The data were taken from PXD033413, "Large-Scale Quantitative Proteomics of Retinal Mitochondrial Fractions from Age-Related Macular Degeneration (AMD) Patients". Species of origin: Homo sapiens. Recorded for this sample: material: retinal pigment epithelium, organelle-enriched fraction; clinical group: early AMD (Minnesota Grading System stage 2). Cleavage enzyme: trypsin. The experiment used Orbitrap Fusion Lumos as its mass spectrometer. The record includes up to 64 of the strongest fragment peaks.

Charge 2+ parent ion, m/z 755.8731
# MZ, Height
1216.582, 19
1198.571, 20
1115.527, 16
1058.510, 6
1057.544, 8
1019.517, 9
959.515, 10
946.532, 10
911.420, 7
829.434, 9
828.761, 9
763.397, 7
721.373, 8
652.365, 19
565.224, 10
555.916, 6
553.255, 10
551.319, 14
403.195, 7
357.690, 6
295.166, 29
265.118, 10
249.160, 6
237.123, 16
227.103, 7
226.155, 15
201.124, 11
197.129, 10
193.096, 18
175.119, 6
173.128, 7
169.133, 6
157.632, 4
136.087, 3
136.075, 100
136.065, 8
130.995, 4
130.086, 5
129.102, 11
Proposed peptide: ASYNEPKPEVTYI
Certainty: more likely than not, 80%
Other possibilities: none close
Observed mass: 1509.732 Da
Assigned peaks:
- Imm-Y, 136.08
- internal VT-CO, 173.13
- internal VT, 201.12
- internal PK, 226.16
- internal EP, 227.10
- internal TY-CO, 237.12
- internal TY, 265.12
- y2, 295.17
- internal PKPEV, 551.32
- b5, 565.22
- internal PKPEVT, 652.37
- y6, 721.37
- y8, 946.53
- y9-H2O, 1057.54
- b10, 1115.53
- b11-H2O, 1198.57
- b11, 1216.58